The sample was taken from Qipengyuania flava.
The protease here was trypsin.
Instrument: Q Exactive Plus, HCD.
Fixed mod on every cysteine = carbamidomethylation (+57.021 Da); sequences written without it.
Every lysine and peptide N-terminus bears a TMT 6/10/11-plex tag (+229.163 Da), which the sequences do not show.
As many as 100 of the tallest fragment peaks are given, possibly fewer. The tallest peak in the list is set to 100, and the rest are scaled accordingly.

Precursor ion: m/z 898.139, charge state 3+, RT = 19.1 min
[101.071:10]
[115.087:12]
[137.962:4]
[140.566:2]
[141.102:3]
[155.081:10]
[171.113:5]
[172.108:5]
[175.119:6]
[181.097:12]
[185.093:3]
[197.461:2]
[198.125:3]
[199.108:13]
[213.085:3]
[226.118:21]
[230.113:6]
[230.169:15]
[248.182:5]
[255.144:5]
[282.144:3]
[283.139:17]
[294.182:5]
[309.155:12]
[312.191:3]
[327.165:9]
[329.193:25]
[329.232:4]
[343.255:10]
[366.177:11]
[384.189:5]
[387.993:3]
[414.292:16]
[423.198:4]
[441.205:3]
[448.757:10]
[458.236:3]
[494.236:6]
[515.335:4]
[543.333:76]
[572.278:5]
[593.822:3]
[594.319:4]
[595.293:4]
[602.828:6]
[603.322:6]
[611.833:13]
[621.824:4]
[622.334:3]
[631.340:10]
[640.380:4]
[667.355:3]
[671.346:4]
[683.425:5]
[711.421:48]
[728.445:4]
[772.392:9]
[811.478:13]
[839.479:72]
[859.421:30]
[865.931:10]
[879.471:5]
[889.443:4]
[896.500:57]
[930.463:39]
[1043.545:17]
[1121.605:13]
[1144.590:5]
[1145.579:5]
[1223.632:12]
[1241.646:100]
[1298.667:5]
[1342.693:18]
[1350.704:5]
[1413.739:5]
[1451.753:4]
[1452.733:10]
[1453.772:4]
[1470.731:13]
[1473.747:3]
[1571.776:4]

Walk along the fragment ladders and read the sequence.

The precursor's neutral mass is 2691.395 Da, given m/z 898.139 and charge 3+.

The y ladder begins at 19.018 (water plus a proton) and is read from the C-terminus:
y1 175.119: +156.101 = R
y3 329.193: +154.074 = a gap consistent with G + P
y4 458.236: +129.043 = E
y5 572.278: +114.042 = N
y6 671.346: +99.068 = V
y7 772.392: +101.046 = T
y8 859.421: +87.029 = S
y9 930.463: +71.042 = A
y10 1043.545: +113.082 = L/I
y11 1144.590: +101.045 = T
y12 1241.646: +97.056 = P
y13 1342.693: +101.047 = T
y14 1413.739: +71.046 = A
Last y -> MH+ (whole peptide): 1278.66 = an unresolved gap

b series read N-terminus first; origin at a proton (1.007):
b1 343.255: +342.248 = L/I with the terminal +229.16
b2 414.292: +71.037 = A
b3 543.333: +129.041 = E
b4 640.380: +97.047 = P
b5 711.421: +71.041 = A
b6 839.479: +128.058 = Q
b7 896.500: +57.021 = G
b9 1121.605: +225.105 = a gap consistent with P + Q
b(n) 1350.704: +229.099 = a gap consistent with Q + T
b(n) 1451.753: +101.049 = T

b 1121.605 plus y 1413.739 differs from the neutral mass plus two protons by 158.07 = a gap consistent with A + S, or G + T

Partial sequence: LAEPAQG[225.105][158.07]ATPTLASTVNE[154.074]R. Leu and Ile weigh the same, so both are written L.

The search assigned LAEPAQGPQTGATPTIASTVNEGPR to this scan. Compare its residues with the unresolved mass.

225.105 Da is PQ, whose residues add up to 225.111.
158.07 Da is TG, whose residues add up to 158.069.
154.074 Da is GP, whose residues add up to 154.074.
Calculated mass 2691.403 Da; observed 2691.395 Da.

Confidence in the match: 0.99
Ions assigned: 101.071: imm Q, 155.081: int GP, 171.113: int TP-CO, 175.119: y1, 181.097: int TP-H2O, 198.125: int PQ-CO, 199.108: int TP, 226.118: int PQ, 230.113: int QT, 230.169: cleaved tag, 255.144: y2-NH3, 283.139: int QGP, 294.182: int PTI-H2O, 309.155: int PQT-H2O, 312.191: int PTI, 327.165: int PQT, 329.193: y3, 343.255: b1, 384.189: int GPQT, 414.292: b2, 441.205: y4-NH3, 458.236: y4, 515.335: a3, 543.333: b3, 572.278: y5, 640.380: b4, 671.346: y6, 683.425: a5, 711.421: b5, 772.392: y7, 839.479: b6, 859.421: y8, 879.471: b7-NH3, 896.500: b7, 930.463: y9, 1043.545: y10, 1121.605: b9, 1144.590: y11, 1223.632: y12-H2O, 1241.646: y12, 1342.693: y13, 1350.704: b12, 1413.739: y14, 1451.753: b13, 1452.733: y15-H2O, 1470.731: y15